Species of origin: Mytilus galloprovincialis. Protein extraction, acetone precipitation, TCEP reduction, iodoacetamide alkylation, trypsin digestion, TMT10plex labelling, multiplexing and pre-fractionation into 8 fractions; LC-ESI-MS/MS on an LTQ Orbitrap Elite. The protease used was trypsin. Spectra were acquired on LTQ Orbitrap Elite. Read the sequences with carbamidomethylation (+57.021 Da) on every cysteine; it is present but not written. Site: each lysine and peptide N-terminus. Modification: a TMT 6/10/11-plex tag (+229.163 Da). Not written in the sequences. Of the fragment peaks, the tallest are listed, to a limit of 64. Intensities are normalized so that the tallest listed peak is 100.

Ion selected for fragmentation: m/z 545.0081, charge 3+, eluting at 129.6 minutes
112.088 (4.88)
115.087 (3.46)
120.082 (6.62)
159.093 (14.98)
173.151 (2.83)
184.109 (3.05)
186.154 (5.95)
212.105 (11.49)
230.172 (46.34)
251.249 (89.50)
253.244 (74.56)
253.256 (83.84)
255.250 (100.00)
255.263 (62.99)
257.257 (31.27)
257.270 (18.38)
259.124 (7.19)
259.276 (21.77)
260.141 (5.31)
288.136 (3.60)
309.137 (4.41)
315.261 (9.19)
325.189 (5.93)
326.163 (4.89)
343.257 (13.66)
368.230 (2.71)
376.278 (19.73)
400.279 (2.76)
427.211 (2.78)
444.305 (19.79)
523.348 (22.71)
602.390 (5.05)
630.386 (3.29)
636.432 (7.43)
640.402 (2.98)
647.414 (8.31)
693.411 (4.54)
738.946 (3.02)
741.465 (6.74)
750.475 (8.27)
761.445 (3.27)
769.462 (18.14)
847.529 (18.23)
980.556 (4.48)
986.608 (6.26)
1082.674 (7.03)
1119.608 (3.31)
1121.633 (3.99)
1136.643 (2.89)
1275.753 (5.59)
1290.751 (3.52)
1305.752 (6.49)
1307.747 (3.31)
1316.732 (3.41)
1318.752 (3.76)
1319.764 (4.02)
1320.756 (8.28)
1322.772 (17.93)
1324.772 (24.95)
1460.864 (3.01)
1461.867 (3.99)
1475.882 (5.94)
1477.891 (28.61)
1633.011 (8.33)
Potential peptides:
#1 LTWRPNLFK	0.99
Modified residues: only the fixed ones
Calculated monoisotopic mass: 1631.9917 Da
Error: +6.6 ppm
Matched intensity: 25%
Cleavages seen: 8 of 8
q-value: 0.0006
Protein match: VWFD domain-containing protein (MGAL_10B075027, A0A8B6DL53)
Protein positions: 618-626
Taxon: Mytilus galloprovincialis
Order taken from the database: none
Peak identities: tag ion 230.172, y2 523.348, b2 444.305, y1 376.278, y5 847.529, b4-NH3 769.462, Imm-W 159.093, b1 343.257, a1 315.261, prec 1633.011, y4 750.475, y3 636.432, Imm-F 120.082, y6-NH3 986.608, a3 602.390, Imm-R-NH3 112.088, b6-NH3 980.556, y8 1290.751, b3 630.386